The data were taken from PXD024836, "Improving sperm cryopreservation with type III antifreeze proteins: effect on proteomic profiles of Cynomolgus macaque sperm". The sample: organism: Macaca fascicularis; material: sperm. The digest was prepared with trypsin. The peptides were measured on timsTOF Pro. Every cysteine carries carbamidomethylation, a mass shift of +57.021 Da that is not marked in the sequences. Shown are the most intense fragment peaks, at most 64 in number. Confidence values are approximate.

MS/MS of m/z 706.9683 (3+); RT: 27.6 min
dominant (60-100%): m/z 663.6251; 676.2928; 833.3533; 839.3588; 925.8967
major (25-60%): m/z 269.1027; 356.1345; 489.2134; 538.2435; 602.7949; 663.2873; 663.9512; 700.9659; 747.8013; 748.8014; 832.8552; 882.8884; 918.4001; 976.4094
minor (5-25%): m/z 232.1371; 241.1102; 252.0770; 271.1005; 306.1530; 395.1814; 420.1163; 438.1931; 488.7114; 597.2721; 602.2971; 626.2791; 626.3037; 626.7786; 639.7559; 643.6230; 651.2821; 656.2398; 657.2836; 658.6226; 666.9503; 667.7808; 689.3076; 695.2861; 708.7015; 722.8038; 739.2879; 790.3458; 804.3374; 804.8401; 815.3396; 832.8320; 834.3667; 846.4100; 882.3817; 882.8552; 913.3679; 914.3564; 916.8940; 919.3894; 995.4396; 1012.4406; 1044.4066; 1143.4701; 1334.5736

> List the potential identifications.
MHSVGICGSDVHYWEEGR [high]

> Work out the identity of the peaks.
y2 232.1371
y5 676.2928
y6 839.3588
y7 976.4094
y7++ 488.7114
y8++ 538.2435
y11 1334.5736
y11++ 667.7808
y12++ 747.8013
y13++ 804.3374
y14++ 832.8552
y15++ 882.3817
y16++ 925.8967
y17+++ 663.2873
b2 269.1027
b3 356.1345
b10 1044.4066
b11 1143.4701
b14++ 815.3396
y12-NH3++ 739.2879
y16-H2O++ 916.8940
a2 241.1102
parent-H2O+++ 700.9659
y17+++ iso1 663.6251
y13++ iso1 804.8401
y14++ iso1 833.3533